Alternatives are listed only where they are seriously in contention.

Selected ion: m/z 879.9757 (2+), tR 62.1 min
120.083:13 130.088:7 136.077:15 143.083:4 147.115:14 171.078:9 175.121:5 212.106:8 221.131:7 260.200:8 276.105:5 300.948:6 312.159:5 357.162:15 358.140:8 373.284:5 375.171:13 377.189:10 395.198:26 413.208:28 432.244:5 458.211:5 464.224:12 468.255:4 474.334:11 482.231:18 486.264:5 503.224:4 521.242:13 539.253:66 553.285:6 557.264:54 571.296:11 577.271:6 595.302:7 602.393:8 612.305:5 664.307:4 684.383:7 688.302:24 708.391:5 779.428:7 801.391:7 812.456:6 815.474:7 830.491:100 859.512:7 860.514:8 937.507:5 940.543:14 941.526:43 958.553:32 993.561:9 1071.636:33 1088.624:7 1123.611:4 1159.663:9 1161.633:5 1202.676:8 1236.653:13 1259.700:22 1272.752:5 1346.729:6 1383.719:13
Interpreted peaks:
mz,ion
147.115,y(1)
260.200,y(2)
373.284,y(3)
474.334,y(4)
602.393,y(5)
830.491,y(7)
958.553,y(8)
1071.636,y(9)
1202.676,y(10)
1259.700,y(11)
1346.729,y(12)
312.159,b(3)
413.208,b(4)
557.264,b(6)
688.302,b(7)
801.391,b(8)
130.088,y(1)-NH3
940.543,y(8)-H2O
941.526,y(8)-NH3
395.198,b(4)-H2O
482.231,b(5)-H2O
539.253,b(6)-H2O
276.105,internal SGM
357.162,internal QPM
458.211,internal PMQT
571.296,internal PMQTL
684.383,internal PMQTLI
Putative peptide: (-17.03)-QLSTSGMIQPMQTLIK (confidence 99%)
Modified residues: cyclisation to pyroglutamate on the N-terminus
Chemical formula: C76H131N19O24S2
Theoretical neutral mass: 1757.9056 Da
Matched intensity: 68%
Backbone bonds with an ion: 12 of 15
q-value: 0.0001
Neutral mass: 1757.937 Da
Probably mixed in: NPYFNELTALYWAR (2+), giving y(1) 175.121, b(2) 212.106, b(3) 375.171, y(3) 432.244, y(4) 595.302, y(5) 708.391, y(6) 779.428, y(8) 993.561, y(10) 1236.653, y(11) 1383.719

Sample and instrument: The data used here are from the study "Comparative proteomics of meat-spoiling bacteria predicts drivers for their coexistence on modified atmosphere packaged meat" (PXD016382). Sample details: material: bacterial cells; medium: meat simulation medium; time: exponential growth phase. Proteolysis: trypsin. For these measurements the instrument was Q Exactive HF-X and fragmentation was done by HCD.